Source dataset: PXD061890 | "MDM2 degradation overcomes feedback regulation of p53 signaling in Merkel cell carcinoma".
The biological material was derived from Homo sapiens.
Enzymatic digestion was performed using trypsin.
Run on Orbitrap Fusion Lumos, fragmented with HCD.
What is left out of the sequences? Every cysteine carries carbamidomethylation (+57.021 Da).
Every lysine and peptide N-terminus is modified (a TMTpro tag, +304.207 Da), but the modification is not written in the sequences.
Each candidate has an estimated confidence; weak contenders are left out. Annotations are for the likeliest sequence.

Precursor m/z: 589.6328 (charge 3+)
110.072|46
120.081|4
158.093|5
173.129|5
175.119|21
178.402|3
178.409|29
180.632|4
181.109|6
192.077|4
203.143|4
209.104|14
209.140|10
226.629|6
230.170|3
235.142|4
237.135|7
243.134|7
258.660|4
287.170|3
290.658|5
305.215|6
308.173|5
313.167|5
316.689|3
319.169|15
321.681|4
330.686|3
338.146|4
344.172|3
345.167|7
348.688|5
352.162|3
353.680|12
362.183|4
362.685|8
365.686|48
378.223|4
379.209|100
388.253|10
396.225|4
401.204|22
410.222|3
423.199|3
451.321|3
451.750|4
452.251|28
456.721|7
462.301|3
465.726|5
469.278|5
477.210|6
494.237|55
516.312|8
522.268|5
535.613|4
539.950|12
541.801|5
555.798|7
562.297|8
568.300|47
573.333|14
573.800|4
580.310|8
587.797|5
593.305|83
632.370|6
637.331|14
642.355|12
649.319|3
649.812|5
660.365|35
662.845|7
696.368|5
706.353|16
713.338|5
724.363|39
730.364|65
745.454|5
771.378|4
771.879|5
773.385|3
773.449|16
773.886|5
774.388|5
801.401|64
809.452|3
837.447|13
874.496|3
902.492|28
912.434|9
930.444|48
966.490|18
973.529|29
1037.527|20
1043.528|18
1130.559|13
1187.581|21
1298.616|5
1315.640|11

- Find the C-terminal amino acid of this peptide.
  Arginine, written R.

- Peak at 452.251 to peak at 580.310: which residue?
  Between the peaks lies a gap of 128.059, matching glutamine (Q), for which the residue mass is 128.059.

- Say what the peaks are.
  {"175.119": "y1", "379.209": "y3", "494.237": "y4", "593.305": "y5", "730.364": "y6", "365.686": "y6^2", "801.401": "y7", "401.204": "y7^2", "930.444": "y8", "465.726": "y8^2", "1043.528": "y9", "522.268": "y9^2", "1130.559": "y10", "1187.581": "y11", "1315.640": "y12", "452.251": "b1", "580.310": "b2", "637.331": "b3", "724.363": "b4", "837.447": "b5", "966.490": "b6", "1037.527": "b7", "587.797": "b8^2", "158.093": "y1-17", "362.183": "y3-17", "477.210": "y4-17", "713.338": "y6-17", "912.434": "y8-18", "456.721": "y8-18^2", "1298.616": "y12-17", "649.319": "y12-18^2", "649.812": "y12-17^2", "516.312": "b2-64", "562.297": "b2-18", "573.333": "b3-64", "660.365": "b4-64", "706.353": "b4-18", "773.449": "b5-64", "902.492": "b6-64", "973.529": "b7-64", "696.368": "a4", "809.452": "a5", "568.300": "parent-64^3", "181.109": "internal AH-28", "209.104": "internal AH", "209.140": "internal HV-28", "237.135": "internal HV", "243.134": "internal LE", "308.173": "internal AHV", "338.146": "internal EAH", "352.162": "internal HVN[Deamidated]", "423.199": "internal AHVN[Deamidated]", "110.072": "immonium H", "120.081": "immonium F", "305.215": "cleaved tag"}

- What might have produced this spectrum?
  M[Oxidation]QGSLEAHVN[Deamidated]GFR - near certain, 99%

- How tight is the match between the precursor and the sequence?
  We calculate m/z 589.6320, so the error is +1.3 ppm.

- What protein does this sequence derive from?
  FACT complex subunit SPT16 (SUPT16H, Q9Y5B9), residues 676 to 688.

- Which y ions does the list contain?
  y1, y3, y4, y5, y6, y7, y8, y9, y10, y11 and y12.